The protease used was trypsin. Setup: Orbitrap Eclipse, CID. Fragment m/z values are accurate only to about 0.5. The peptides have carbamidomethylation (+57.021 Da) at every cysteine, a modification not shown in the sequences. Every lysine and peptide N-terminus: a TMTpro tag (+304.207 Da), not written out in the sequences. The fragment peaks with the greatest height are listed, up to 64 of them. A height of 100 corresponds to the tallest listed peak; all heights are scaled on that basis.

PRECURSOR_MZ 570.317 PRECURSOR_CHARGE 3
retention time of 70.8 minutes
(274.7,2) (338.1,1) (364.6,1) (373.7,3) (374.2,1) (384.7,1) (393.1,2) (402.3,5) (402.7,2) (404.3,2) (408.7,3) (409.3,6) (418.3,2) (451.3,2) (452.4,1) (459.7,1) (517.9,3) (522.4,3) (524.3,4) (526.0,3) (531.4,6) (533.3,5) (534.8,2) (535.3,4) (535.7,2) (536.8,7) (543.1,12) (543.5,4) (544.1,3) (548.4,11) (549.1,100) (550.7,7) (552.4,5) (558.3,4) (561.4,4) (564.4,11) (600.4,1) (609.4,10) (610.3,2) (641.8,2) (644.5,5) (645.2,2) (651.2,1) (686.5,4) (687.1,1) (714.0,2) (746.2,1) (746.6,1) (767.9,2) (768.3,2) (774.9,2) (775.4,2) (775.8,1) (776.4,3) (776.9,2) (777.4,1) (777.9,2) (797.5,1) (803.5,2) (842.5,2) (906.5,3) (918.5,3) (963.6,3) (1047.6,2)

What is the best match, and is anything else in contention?
- LLLM[Oxidation]DGHSLAYR: firm, 99%

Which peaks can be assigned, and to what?
564.4 (p-H2O+++), 609.4 (y5+), 409.3 (y3+), 531.4 (b2+), 644.5 (b3+), 533.3 (y9++), 402.3 (y7++), 686.5 (b10++), 524.3 (y9-H2O++), 906.5 (b5+), 918.5 (y8+), 373.7 (y6++), 522.4 (y4+), 963.6 (b6+), 767.9 (b11++), 610.3 (y5+ isotope), 803.5 (y7+)

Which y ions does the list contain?
y3, y4, y5, y6, y7, y8 and y9.